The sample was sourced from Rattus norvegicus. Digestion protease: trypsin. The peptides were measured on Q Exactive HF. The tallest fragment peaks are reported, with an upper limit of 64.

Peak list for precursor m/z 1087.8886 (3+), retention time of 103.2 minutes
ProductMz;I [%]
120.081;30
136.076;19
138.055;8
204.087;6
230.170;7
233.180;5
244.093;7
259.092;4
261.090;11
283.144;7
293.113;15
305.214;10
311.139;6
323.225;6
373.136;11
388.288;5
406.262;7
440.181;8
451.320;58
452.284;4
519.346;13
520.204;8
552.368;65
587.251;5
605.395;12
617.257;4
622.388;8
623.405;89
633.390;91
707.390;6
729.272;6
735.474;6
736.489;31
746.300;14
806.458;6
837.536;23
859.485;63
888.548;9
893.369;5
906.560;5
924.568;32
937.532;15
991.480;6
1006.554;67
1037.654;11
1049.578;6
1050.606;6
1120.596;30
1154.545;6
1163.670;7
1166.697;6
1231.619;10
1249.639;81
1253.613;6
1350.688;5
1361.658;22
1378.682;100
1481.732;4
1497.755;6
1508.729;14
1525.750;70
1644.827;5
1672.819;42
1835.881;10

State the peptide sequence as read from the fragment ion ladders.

The neutral mass of the precursor (m/z 1087.8886, 3+) is 3260.644 Da.

y ions, from the C-terminus, starting at water plus a proton (19.018):
y1 451.320: +432.302 = K(+304.21)
y2 552.368: +101.048 = T
y3 623.405: +71.037 = A
y4 736.489: +113.084 = L/I
y5 837.536: +101.047 = T
y6 924.568: +87.032 = S
y7 1037.654: +113.086 = L/I
y8 1166.697: +129.043 = E
From the last y ion to the intact peptide (MH+): 2094.95 = a gap, not read here

The b series is read from the N-terminus and starts from a proton (1.007):
b1 406.262: +405.255 = T with the terminal +304.21
b2 519.346: +113.084 = L/I
b3 633.390: +114.044 = N
b5 859.485: +226.095 = a gap that fits E + P (order open)
b6 1006.554: +147.069 = F
b7 1120.596: +114.042 = N
b8 1249.639: +129.043 = E
b9 1378.682: +129.043 = E
b10 1525.750: +147.068 = F
b11 1672.819: +147.069 = F
b12 1835.881: +163.062 = Y

Joining the ladders at b 1835.881 and y 1166.697: 260.08 = a gap that fits E + M (order open)

Putting the steps together: [TMTpro]-TLN[226.095]FNEEFFY[260.08]ELSTLATK[TMTpro]. This is not a full sequence. Any L could be I.

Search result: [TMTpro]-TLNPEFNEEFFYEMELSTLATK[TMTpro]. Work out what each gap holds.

226.095 Da is PE, whose residues add up to 226.095.
260.08 Da is EM, whose residues add up to 260.083.
Total: 3260.645 Da calculated, 3260.644 Da from the precursor.

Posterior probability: 0.99
Fragment assignments: y1 (451.320); y2 (552.368); y3 (623.405); y4 (736.489); y5 (837.536); y6 (924.568); y7 (1037.654); y8 (1166.697); b1 (406.262); b2 (519.346); b3 (633.390); b5 (859.485); b6 (1006.554); b7 (1120.596); b8 (1249.639); b9 (1378.682); b10 (1525.750); b11 (1672.819); b12 (1835.881); y6-H2O (906.560); b8-H2O (1231.619); b9-NH3 (1361.658); b10-NH3 (1508.729); a3 (605.395); a9 (1350.688); a10 (1497.755); a11 (1644.827); internal NE (244.093); internal EE (259.092); internal EM (261.090); internal FY-CO (283.144); internal YE (293.113); internal FY (311.139); internal NEE (373.136); internal FYE (440.181); internal EFNE (520.204); internal EFFY (587.251); internal PEFNE (617.257); internal PEFNEE (746.300); F immonium (120.081); Y immonium (136.076); cleaved tag (305.214)